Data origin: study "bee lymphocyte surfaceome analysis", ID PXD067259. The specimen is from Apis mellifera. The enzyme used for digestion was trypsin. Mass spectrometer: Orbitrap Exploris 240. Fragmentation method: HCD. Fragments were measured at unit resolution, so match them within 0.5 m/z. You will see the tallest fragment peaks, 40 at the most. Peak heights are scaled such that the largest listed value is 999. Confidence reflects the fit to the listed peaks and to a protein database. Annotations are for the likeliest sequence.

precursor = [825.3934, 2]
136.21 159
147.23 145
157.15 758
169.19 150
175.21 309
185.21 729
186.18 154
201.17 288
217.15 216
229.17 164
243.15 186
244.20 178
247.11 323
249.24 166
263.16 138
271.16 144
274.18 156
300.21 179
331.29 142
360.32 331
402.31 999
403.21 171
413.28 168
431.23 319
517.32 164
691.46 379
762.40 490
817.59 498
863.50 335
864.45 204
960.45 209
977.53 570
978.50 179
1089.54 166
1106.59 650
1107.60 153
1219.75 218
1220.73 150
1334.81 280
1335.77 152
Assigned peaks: 175.21 y1 +R, 274.18 y2 +V, 331.29 y3 +G, 402.31 y4 +A, 517.32 y5 +D, 691.46 y7 +SS, 762.40 y8 +A, 863.50 y9 +T, 977.53 y10 +N, 1106.59 y11 +E, 1219.75 y12 +L, 1334.81 y13 +D, 185.21 b2 +AL, 431.23 b4 +MD, 960.45 y10-NH3, 1089.54 y11-NH3, 413.28 b4-H2O, 157.15 a2 or y1-H2O, 403.21 y4 iso1, 864.45 y9 iso1, 978.50 y10 iso1, 1107.60 y11 iso1, 1220.73 y12 iso1, 1335.77 y13 iso1
Leading candidate: ALMDLENTASSDAGVR, 0.99
Modifications: none
Elemental formula: C66H112N20O27S
Mass error: -0.2 ppm
Bonds covered: 13 of 15
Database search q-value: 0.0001
Protein's organism: Apis mellifera
Observed mass: 1648.772 Da
Order taken from the database: A1-L2